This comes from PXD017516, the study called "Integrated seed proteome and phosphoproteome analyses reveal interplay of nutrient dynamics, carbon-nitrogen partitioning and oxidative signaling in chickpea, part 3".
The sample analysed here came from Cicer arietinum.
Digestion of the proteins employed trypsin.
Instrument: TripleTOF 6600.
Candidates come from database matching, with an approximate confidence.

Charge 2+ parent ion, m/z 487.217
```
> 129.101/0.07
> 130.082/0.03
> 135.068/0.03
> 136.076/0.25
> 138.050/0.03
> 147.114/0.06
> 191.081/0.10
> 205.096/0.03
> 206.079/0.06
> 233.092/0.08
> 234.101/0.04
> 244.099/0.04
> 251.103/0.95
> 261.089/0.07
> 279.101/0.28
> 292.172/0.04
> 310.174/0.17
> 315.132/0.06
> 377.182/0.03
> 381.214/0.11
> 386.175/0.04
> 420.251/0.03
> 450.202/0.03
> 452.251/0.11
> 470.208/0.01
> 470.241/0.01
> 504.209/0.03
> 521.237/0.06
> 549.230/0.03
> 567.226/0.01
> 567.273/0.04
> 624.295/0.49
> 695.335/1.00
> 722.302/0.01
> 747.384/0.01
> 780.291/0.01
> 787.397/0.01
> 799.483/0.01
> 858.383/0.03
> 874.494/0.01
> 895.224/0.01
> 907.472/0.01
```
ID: DYAGDAAYK (prob. 0.99)
Elemental formula: C43H60N10O16 | Monoisotopic mass: 972.4189 Da | Intensity explained: 81% | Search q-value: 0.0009 | From protein: Embryonic protein DC-8-like (LOC101509550, A0A1S2YPX2) | Taxon: Cicer arietinum | Observed mass: 972.419 Da | Residues whose order the peaks leave open: none
Fragment matches:
129.101 → y1-H2O
136.076 → Y immonium
147.114 → y1
251.103 → a2
261.089 → b2-H2O
279.101 → b2
310.174 → y2
315.132 → internal-AGDA
381.214 → y3
452.251 → y4
567.273 → y5
624.295 → y6
695.335 → y7
858.383 → y8